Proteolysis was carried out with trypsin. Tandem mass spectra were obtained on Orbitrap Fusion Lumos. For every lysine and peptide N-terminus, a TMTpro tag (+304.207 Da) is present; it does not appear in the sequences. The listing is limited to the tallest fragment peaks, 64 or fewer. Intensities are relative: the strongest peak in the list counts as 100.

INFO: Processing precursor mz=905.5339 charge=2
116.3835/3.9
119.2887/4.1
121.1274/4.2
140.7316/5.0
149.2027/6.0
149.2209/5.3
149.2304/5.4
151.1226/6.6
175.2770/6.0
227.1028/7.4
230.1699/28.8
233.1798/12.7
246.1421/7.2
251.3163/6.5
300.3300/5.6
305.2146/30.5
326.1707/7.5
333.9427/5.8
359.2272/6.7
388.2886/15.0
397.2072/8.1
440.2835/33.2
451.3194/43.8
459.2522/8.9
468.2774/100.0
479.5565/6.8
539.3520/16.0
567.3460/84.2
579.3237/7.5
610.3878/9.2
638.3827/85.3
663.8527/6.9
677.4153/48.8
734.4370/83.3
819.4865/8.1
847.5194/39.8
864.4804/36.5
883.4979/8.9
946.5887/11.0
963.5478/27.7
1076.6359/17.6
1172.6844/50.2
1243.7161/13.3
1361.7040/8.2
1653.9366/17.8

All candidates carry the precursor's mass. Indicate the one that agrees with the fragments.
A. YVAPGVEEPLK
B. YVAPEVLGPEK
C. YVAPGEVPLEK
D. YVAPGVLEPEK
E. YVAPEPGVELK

B (YVAPEVLGPEK). The b and y ion matches total 6 for A, 13 for B, 6 for C, 7 for D and 8 for E.

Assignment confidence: very high, 99%
Explained peaks: 451.3194 (y1), 677.4153 (y3), 734.4370 (y4), 847.5194 (y5), 946.5887 (y6), 1172.6844 (y8), 1243.7161 (y9), 468.2774 (b1), 567.3460 (b2), 638.3827 (b3), 864.4804 (b5), 963.5478 (b6), 1076.6359 (b7), 440.2835 (a1), 539.3520 (a2), 610.3878 (a3), 227.1028 (internal PE), 326.1707 (internal PEV), 397.2072 (internal VAPE), 305.2146 (tag ion)